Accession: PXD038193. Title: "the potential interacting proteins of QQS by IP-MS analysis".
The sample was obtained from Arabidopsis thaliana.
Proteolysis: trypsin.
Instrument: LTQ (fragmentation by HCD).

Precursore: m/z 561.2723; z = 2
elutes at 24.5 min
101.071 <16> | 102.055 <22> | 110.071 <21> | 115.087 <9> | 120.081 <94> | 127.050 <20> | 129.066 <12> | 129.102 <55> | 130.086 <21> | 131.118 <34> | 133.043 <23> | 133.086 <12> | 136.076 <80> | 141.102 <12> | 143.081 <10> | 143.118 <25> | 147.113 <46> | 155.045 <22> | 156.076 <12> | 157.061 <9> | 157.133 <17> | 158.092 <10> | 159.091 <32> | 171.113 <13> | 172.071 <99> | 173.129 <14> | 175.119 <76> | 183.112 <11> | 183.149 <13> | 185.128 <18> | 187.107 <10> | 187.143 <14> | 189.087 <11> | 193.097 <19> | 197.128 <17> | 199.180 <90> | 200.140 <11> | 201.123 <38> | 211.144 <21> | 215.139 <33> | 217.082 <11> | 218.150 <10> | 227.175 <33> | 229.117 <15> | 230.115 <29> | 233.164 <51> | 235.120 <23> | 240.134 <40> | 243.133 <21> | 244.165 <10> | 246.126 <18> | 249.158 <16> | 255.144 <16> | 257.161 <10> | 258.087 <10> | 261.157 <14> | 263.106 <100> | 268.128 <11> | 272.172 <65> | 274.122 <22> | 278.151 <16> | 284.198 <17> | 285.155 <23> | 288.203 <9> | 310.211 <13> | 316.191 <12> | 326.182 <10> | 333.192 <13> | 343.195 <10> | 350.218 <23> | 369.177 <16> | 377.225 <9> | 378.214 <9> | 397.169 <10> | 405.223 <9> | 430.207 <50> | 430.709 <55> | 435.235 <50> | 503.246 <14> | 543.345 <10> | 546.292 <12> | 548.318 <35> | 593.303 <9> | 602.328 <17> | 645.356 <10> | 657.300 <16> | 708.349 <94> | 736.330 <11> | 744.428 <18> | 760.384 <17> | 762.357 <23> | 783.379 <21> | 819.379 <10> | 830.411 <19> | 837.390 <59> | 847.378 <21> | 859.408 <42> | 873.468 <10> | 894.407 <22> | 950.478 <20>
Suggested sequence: GNLEC[+57.0215]IYPR - 0.99
Modifications: carbamidomethylation on C5; Chemical formula: C48H76N14O15S; Calculated monoisotopic mass: 1120.5335 Da; Error: -3.1 ppm; Backbone bonds with an ion: 7 of 8; Observed mass: 1120.530 Da; Order taken from the database: G1-N2
Matched peaks: 172.071 b2+ | 708.349 y5+ | 136.076 Y immonium | 175.119 y1+ | 272.172 y2+ | 837.390 y6+ | 435.235 y3+ | 548.318 y4+ | 133.043 C(cam) immonium | 285.155 b3+ | 102.055 E immonium | 155.045 b2-NH3+ | 950.478 y7+ | 255.144 y2-NH3+ | 268.128 b3-NH3+ | 819.379 y6-H2O+ | 158.092 y1-NH3+ | 257.161 a3+ | 397.169 b4-NH3+